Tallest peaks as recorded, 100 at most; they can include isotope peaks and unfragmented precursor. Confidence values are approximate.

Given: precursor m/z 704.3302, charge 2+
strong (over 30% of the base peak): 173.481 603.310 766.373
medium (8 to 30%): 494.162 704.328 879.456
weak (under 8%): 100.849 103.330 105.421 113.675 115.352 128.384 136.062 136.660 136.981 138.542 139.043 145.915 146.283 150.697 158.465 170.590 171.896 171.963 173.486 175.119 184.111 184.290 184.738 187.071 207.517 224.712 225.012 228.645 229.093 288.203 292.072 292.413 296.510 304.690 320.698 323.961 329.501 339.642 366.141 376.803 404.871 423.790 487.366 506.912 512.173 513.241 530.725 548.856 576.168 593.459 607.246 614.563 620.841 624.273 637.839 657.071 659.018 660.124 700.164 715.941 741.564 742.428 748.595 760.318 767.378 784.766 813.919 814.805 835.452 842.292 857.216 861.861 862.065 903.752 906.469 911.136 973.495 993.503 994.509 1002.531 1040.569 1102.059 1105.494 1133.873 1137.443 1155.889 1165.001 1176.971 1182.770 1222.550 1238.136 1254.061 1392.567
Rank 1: EGGGNNLYGEELR
P(correct): 0.99
PTMs: none; Elemental formula: C58H90N18O23; Calculated monoisotopic mass: 1406.6426 Da; Explained intensity: 24%; Backbone bonds with an ion: 7 of 12; Protein: Glutathione synthetase (CHLRE_17g708800v5, A0A2K3CPI0); Position in protein: 390-402; Precursor neutral mass: 1406.646 Da; Order taken from the database: E1-G2, G3-N5, G9-E11
What each peak is: 175.12 = y1 | 288.20 = y2 | 603.31 = y5 | 766.37 = y6 | 879.46 = y7 | 993.50 = y8 | 187.07 = b2 | 512.17 = b6-NH3 | 624.27 = b7-H2O | 704.33 = parent²⁺ | 229.09 = internal GGN | 767.38 = y6 M+1 | 994.51 = y8 M+1

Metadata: Organism: Chlamydomonas reinhardtii. Recorded for this sample: material: soluble secretome of mating gametes; extract: SDS-PAGE gel slice, tryptic digest. The enzyme used for digestion was trypsin. Instrument: Orbitrap Fusion, HCD.